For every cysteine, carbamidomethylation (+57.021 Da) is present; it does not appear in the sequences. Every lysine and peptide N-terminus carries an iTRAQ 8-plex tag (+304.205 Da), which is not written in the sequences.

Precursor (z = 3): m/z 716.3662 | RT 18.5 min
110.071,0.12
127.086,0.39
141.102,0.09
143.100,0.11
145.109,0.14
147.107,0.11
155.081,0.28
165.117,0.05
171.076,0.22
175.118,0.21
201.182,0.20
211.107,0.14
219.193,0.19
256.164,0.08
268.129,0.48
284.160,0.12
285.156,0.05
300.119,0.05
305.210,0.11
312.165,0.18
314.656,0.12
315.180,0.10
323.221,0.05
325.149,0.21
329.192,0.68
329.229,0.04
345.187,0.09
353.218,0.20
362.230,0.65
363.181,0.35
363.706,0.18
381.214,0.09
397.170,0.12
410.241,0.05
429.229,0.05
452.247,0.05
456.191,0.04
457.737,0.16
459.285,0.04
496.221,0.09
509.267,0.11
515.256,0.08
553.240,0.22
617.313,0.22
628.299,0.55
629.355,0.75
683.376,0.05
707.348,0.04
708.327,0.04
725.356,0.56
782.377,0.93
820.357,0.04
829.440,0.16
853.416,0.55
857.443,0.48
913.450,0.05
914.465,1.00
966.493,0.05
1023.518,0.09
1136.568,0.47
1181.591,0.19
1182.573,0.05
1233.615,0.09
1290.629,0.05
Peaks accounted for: 175.118 [y1+] | 329.192 [y3+] | 515.256 [y5+] | 628.299 [y6+] | 314.656 [y6++] | 725.356 [y7+] | 363.181 [y7++] | 782.377 [y8+] | 853.416 [y9+] | 966.493 [y10+] | 1023.518 [y11+] | 1136.568 [y12+] | 1233.615 [y13+] | 617.313 [y13++] | 1290.629 [y14+] | 362.230 [b1+] | 459.285 [b2+] | 629.355 [b4+] | 857.443 [b6+] | 914.465 [b7+] | 1181.591 [b10+] | 312.165 [y3-NH3+] | 707.348 [y7-H2O+] | 708.327 [y7-NH3+] | 127.086 [GP-CO internal] | 155.081 [GP internal] | 171.076 [P[Oxidation]G internal] | 211.107 [PP[Oxidation] internal] | 268.129 [PP[Oxidation]G internal] | 284.160 [P[Oxidation]GL internal] | 300.119 [P[Oxidation]GE internal] | 325.149 [GPP[Oxidation]G internal] | 381.214 [PP[Oxidation]GL internal] | 397.170 [PP[Oxidation]GE internal] | 452.247 [PP[Oxidation]GLA internal] | 456.191 [P[Oxidation]GPMG internal] | 496.221 [PP[Oxidation]GPM internal] | 509.267 [PP[Oxidation]GLAG internal] | 553.240 [PP[Oxidation]GPMG internal] | 305.210 [cleaved tag]
Candidate: GPP[Oxidation]GPMGPP[Oxidation]GLAGPP[Oxidation]GEPGR (confidence 70%) or something else (confidence 30%)
Precursor neutral mass: 2146.077 Da

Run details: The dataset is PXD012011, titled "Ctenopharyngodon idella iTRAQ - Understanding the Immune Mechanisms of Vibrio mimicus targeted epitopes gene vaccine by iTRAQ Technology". Sample origin: Ctenopharyngodon idella. Peptides were generated by digestion with trypsin. The data come from Q Exactive.